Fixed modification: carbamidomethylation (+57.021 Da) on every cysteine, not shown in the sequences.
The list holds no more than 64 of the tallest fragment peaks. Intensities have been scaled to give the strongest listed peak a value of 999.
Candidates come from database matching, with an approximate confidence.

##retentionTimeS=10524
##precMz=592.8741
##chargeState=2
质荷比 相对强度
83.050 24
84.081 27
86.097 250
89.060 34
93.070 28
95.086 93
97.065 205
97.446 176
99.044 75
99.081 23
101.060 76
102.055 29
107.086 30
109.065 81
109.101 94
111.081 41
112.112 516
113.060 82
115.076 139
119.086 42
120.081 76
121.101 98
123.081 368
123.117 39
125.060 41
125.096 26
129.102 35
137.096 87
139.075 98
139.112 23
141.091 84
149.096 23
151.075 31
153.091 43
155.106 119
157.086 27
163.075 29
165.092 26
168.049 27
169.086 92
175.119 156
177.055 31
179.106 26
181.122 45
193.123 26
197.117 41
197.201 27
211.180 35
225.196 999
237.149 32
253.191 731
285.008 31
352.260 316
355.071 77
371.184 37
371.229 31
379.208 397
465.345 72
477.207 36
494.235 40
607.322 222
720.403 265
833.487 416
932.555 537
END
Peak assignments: 175.12 = y1 | 379.21 = y3 | 494.24 = y4 | 607.32 = y5 | 720.40 = y6 | 833.49 = y7 | 932.56 = y8 | 253.19 = b2 | 352.26 = b3 | 465.35 = b4 | 477.21 = y4-NH3 | 112.11 = a1 | 225.20 = a2 | 86.10 = imm L/I | 120.08 = imm F
Candidates:
1) [Delta:H(2)C(2)]-LLVLLLDGFR (85%)
PTMs: an acetaldehyde adduct on the N-terminus
Calculated mass: 1183.7329 Da
Precursor mass error: +0.6 ppm
Intensity explained: 62%
Backbone bonds with an ion: 7 of 9
Taxon: Mus musculus
Precursor neutral mass: 1183.734 Da

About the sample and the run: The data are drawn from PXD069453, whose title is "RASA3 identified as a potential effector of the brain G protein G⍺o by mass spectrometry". The sample under study is from Mus musculus. The study asks whether activated Gαo directly binds effector proteins in the brain. Gαo complexes were immunopurified from mouse brain lysates pretreated with GDP or GTPγS, with control IgG immunoprecipitations as negative controls, in triplicate, and analysed by LC-MS/MS to find proteins enriched with active Gαo. The sample: material: whole brain lysate immunoprecipitate; treatment: anti-Gαo IP, GTPγS; dose: 100 µM nucleotide; extract: gel plug in-gel tryptic digest. Protein cleavage by trypsin. Recorded with HCD fragmentation (instrument: Q Exactive Plus).